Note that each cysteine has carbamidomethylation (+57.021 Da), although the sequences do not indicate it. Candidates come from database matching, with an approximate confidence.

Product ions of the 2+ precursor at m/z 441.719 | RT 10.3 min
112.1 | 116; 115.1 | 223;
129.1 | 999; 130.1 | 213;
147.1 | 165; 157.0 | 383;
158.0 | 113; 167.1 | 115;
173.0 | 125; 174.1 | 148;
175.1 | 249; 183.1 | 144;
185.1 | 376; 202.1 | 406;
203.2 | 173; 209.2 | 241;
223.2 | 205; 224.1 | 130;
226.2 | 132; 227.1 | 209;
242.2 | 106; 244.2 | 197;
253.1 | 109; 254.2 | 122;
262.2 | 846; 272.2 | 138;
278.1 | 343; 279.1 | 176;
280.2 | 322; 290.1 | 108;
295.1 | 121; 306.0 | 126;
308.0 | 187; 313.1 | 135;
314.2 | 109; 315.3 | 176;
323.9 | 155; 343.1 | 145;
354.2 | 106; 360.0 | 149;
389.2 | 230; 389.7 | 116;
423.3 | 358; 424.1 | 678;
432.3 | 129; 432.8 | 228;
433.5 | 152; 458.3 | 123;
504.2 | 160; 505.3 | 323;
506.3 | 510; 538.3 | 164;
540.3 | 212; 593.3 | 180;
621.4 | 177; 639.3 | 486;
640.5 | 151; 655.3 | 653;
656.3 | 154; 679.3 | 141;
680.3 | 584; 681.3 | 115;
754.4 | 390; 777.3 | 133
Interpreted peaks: 175.1 (y1), 244.2 (y2-H2O), 262.2 (y2), 315.3 (a3), 432.8 (prec-H2O²⁺), 506.3 (b4), 540.3 (y4), 621.4 (b5), 655.3 (y5), 656.3 (y5+i), 754.4 (y6)
Possible identities: {"KVDYDSR": "98%"}
Formula: C37H59N11O14; Calculated monoisotopic mass: 881.4243 Da; Share of listed intensity explained: 25%; Backbone bonds with an ion: 6 of 6; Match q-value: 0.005; Stretches of unproven order: none

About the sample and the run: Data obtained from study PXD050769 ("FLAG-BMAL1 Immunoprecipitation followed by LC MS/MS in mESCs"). The sample under study is from Mus musculus. The sample: strain: embryonic stem cells; material: nuclear extract; genotype: FLAG-BMAL1 expressing; treatment: anti-FLAG immunoprecipitation; extract: anti-FLAG pull-down, on-bead tryptic digest. Protein cleavage by trypsin. The fragmentation method was HCD, and the measurements were made on LTQ Orbitrap. MS2 resolution: low (0.5 m/z tolerance).